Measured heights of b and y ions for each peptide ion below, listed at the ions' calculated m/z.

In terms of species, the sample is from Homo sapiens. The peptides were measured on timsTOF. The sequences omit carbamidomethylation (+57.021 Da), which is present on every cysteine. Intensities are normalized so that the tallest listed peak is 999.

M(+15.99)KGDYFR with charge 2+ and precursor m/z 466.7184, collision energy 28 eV
785.394 133 = y6
657.299 999 = y5
611.249 40 = b5
600.278 77 = y4
485.251 100 = y3
448.186 69 = b4
322.187 90 = y2
276.138 40 = b2

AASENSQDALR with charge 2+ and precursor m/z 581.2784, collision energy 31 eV
1090.512 161 = y10
1019.475 533 = y9
987.438 144 = b10
932.443 310 = y8
874.354 217 = b9
803.401 999 = y7
803.317 130 = b8
689.358 330 = y6
688.290 85 = b7
602.326 169 = y5
560.231 181 = b6
474.267 308 = y4
473.199 243 = b5
359.240 209 = y3
359.156 99 = b4
288.203 305 = y2
230.114 212 = b3

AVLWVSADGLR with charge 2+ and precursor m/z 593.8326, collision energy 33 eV
1115.621 51 = y10
1016.552 261 = y9
903.468 237 = y8
717.389 999 = y7
656.377 68 = b6
618.321 769 = y6
569.345 101 = b5
531.289 142 = y5
470.276 137 = b4
460.251 118 = y4
345.224 124 = y3
288.203 51 = y2
284.197 125 = b3

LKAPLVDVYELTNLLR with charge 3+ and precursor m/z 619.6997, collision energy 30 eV
1128.630 550 = b10
1021.568 603 = y8
999.587 389 = b9
858.504 375 = y7
836.524 402 = b8
808.456 530 = y14++
772.938 516 = y13++
737.456 490 = b7
729.462 670 = y6
622.429 335 = b6
616.378 986 = y5
564.819 684 = b10++
560.822 784 = y9++
523.360 248 = b5
515.330 691 = y4
418.766 711 = b8++
410.276 449 = b4
401.287 644 = y3
369.231 999 = b7++

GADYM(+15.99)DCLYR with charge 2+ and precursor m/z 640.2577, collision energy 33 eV
1105.396 183 = b9
873.359 147 = y6
726.324 999 = y5
669.218 494 = b6
611.297 816 = y4
554.192 175 = b5
338.182 183 = y2

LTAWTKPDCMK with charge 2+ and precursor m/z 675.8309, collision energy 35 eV
1237.570 196 = y10
1136.523 235 = y9
1073.508 384 = b9
1065.486 129 = y8
879.406 325 = y7
778.359 255 = y6
701.398 157 = b6
650.264 999 = y5
573.303 317 = b5
472.255 345 = b4
438.184 212 = y3
286.176 337 = b3

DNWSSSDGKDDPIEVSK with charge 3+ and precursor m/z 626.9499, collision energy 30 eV
1207.450 225 = b11
1030.542 301 = y9
902.447 233 = y8
882.408 554 = y16++
825.386 490 = y15++
792.279 317 = b7
787.420 233 = y7
732.347 999 = y14++
688.831 670 = y13++
672.393 225 = y6
645.315 606 = y12++
601.799 606 = y11++
590.221 498 = b5
575.340 177 = y5
544.285 413 = y10++
515.774 453 = y9++
503.188 245 = b4
462.256 237 = y4
451.727 634 = y8++
416.156 357 = b3
234.145 261 = y2
230.077 377 = b2

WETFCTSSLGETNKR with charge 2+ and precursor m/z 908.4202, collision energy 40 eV
1399.663 564 = y12
1298.536 298 = b11
1252.595 311 = y11
1092.564 162 = y10
991.517 311 = y9
912.356 383 = b7
904.485 311 = y8
825.324 246 = b6
817.453 402 = y7
704.369 999 = y6
647.347 298 = y5
564.245 539 = b4
518.305 753 = y4
417.257 759 = y3
417.177 201 = b3
316.129 506 = b2

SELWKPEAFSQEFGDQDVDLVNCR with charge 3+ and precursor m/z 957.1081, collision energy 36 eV
1579.743 229 = b13
1437.643 166 = y12
1432.674 208 = b12
1290.574 208 = y11
1233.553 137 = y10
1211.066 296 = b21++
1175.573 262 = b10
1161.532 370 = b20++
1118.526 412 = y9
1113.492 287 = y19++
1104.990 395 = b19++
1088.541 154 = b9
1047.476 329 = b18++
997.942 999 = b17++
990.467 391 = y8
941.473 250 = b8
940.429 549 = b16++
891.392 620 = y15++
876.399 391 = b15++
875.440 337 = y7
870.436 270 = b7
818.886 275 = b14++
790.375 279 = b13++
783.846 291 = y13++
776.372 329 = y6
719.325 391 = y12++
716.841 741 = b12++
661.345 375 = y5
645.791 633 = y11++
644.340 329 = b5
617.280 520 = y10++
559.767 300 = y9++
548.261 266 = y4
544.774 129 = b9++
516.245 287 = b4
449.193 662 = y3
335.150 300 = y2